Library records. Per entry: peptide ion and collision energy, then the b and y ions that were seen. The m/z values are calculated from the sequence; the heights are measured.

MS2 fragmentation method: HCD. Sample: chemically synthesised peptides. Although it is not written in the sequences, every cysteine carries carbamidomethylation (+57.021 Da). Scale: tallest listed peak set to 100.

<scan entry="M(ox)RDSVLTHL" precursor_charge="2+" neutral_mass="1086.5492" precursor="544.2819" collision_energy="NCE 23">
<mz_values>269.161 370.208 478.735 483.293 605.271 669.393 718.355 819.403</mz_values>
<intensity_values>39 15 100 3 6 7 22 62</intensity_values>
<ann>"y2" "y3" "b8++" "y4" "b5" "y6" "b6" "b7"</ann>
</scan>

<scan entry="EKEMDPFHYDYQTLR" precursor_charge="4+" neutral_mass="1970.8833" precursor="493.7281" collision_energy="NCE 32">
<mz_values>175.119 258.145 288.203 340.690 387.187 389.251 507.721 517.309 518.228 548.265 633.255 646.766 728.298 795.400 877.376 958.463</mz_values>
<intensity_values>55 9 34 3 13 100 3 13 3 5 12 16 4 4 3 4</intensity_values>
<ann>"y1" "b2" "y2" "y5++" "b3" "y3" "b8++" "y4" "b4" "y8++" "b5" "b10++" "b11++" "y6" "b7" "y7"</ann>
</scan>

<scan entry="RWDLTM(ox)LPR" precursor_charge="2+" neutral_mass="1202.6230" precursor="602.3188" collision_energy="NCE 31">
<mz_values>175.119 272.172 343.188 385.256 458.215 571.299 633.339 672.346 746.423 819.382 861.450 932.466 1047.529</mz_values>
<intensity_values>23 20 13 6 100 8 5 9 47 20 12 33 27</intensity_values>
<ann>"y1" "y2" "b2" "y3" "b3" "b4" "y5" "b5" "y6" "b6" "y7" "b7" "y8"</ann>
</scan>

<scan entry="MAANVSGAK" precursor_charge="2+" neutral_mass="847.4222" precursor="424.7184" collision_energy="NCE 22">
<mz_values>147.113 203.085 218.150 274.122 275.171 288.161 323.680 359.198 362.203 388.165 461.272 487.233 574.265 575.315 646.352 702.324 717.389</mz_values>
<intensity_values>2 42 1 7 3 1 2 3 9 2 7 1 1 19 100 1 74</intensity_values>
<ann>"y1" "b2" "y2" "b3" "y3" "y6++" "y7++" "y8++" "y4" "b4" "y5" "b5" "b6" "y6" "y7" "b8" "y8"</ann>
</scan>

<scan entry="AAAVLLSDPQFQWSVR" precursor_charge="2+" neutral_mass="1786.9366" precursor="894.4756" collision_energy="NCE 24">
<mz_values>175.119 214.119 313.187 361.219 426.271 539.355 547.299 626.387 741.414 1047.537 1162.564 1249.596 1362.680 1475.764</mz_values>
<intensity_values>12 31 35 16 47 32 12 10 11 100 42 90 46 34</intensity_values>
<ann>"y1" "b3" "b4" "y3" "b5" "b6" "y4" "b7" "b8" "y8" "y9" "y10" "y11" "y12"</ann>
</scan>

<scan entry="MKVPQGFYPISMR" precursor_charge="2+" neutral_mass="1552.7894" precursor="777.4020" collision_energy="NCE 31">
<mz_values>175.119 260.143 359.211 584.323 598.300 603.328 647.834 711.882 766.392 913.460 970.482 1098.540 1195.593 1294.661</mz_values>
<intensity_values>15 30 44 2 49 14 7 3 10 3 29 5 100 12</intensity_values>
<ann>"y1" "b2" "b3" "b5" "y10++" "y5" "y11++" "y12++" "y6" "y7" "y8" "y9" "y10" "y11"</ann>
</scan>

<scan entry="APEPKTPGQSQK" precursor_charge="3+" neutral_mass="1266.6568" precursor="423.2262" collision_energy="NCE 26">
<mz_values>147.113 169.097 298.140 322.672 362.203 395.193 485.769 547.283 550.291 598.817 644.336 745.384</mz_values>
<intensity_values>10 20 10 31 7 7 100 7 14 33 32 13</intensity_values>
<ann>"y1" "b2" "b3" "y6++" "y3" "b4" "y9++" "y5" "y10++" "y11++" "y6" "y7"</ann>
</scan>

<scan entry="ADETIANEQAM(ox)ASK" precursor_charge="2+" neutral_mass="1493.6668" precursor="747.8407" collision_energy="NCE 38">
<mz_values>147.113 187.071 234.145 305.182 316.114 417.162 452.217 523.254 530.246 601.283 651.313 780.356 894.399 965.436 1078.520 1179.567</mz_values>
<intensity_values>13 100 27 35 37 47 34 37 5 1 19 18 30 58 9 4</intensity_values>
<ann>"y1" "b2" "y2" "y3" "b3" "b4" "y4" "y5" "b5" "b6" "y6" "y7" "y8" "y9" "y10" "y11"</ann>
</scan>

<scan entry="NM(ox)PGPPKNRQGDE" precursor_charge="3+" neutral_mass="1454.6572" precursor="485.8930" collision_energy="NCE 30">
<mz_values>148.060 262.086 263.087 320.109 359.138 416.160 423.707 472.233 520.760 549.270 597.797 604.269 654.809 671.314 718.311 846.406 943.459 1040.512 1097.533</mz_values>
<intensity_values>2 19 2 1 1 1 1 3 32 18 100 1 1 1 3 1 5 1 1</intensity_values>
<ann>"y1" "b2" "y2" "y3" "b3" "b4" "y7++" "y8++" "y9++" "y10++" "y11++" "y5" "b12++" "y12++" "y6" "y7" "y8" "y9" "y10"</ann>
</scan>

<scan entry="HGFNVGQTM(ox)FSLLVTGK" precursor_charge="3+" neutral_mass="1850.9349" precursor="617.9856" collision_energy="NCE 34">
<mz_values>147.113 195.088 204.134 278.137 305.182 306.648 342.156 370.677 404.250 421.201 456.199 517.334 555.267 556.805 612.289 630.419 717.451 740.347 841.395 864.519 988.431 1011.554 1112.602</mz_values>
<intensity_values>46 32 51 8 100 23 13 7 45 10 91 40 92 6 61 31 62 56 21 82 13 17 11</intensity_values>
<ann>"y1" "b2" "y2" "b5++" "y3" "b6++" "b3" "b7++" "y4" "b8++" "b4" "y5" "b5" "y10++" "b6" "y6" "y7" "b7" "b8" "y8" "b9" "y9" "y10"</ann>
</scan>